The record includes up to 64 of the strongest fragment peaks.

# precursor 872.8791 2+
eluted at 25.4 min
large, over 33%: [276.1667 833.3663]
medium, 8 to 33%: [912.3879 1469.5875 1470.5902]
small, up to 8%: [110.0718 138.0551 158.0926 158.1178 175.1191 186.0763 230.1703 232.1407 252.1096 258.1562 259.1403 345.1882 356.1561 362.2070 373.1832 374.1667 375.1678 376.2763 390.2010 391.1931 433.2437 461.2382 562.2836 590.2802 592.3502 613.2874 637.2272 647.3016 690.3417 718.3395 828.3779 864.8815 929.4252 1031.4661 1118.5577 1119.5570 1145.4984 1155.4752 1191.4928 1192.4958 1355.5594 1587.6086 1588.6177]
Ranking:
* [TMT6plex]-C[Carbamidomethyl]AEGADPTC[Carbamidomethyl]YDTR	0.99
Modified residues: a TMT 6/10/11-plex tag on the N-terminus, carbamidomethylation on C1 and carbamidomethylation on C9; Formula: C67[13C]4H110N19[15N]O27S2; Calculated mass: 1743.7395 Da; Intensity explained: 88%; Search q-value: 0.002; Measured neutral mass: 1743.744 Da; Specificity: one end was not made by the enzyme; Order not fixed by the main ion series: P7-T8
Annotated peaks: 158.09 [y1-NH3]; 175.12 [y1]; 230.17 [whole tag]; 258.16 [y2-H2O]; 259.14 [y2-NH3]; 276.17 [y2]; 362.21 [a1]; 373.18 [y3-H2O]; 374.17 [y3-NH3]; 390.20 [b1]; 391.19 [y3]; 433.24 [a2]; 461.24 [b2]; 562.28 [a3]; 590.28 [b3]; 637.23 [int(PTC[Carbamidomethyl]YD)]; 647.30 [b4]; 690.34 [a5]; 718.34 [b5]; 833.37 [b6]; 912.39 [y7]; 1031.47 [b8]; 1155.48 [y10]; 1191.49 [b9]; 1192.50 [b9 13C]; 1355.56 [y12]; 1469.59 [b11]; 1470.59 [b11 13C]

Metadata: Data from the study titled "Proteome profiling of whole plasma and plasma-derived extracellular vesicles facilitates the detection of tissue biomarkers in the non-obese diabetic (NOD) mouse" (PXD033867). Species of origin: Mus musculus. Recorded for this sample: strain: NOD; fraction: HiRIEF fraction 02. The peptides result from digestion with trypsin. Fragmentation: HCD; instrument: Q Exactive HF.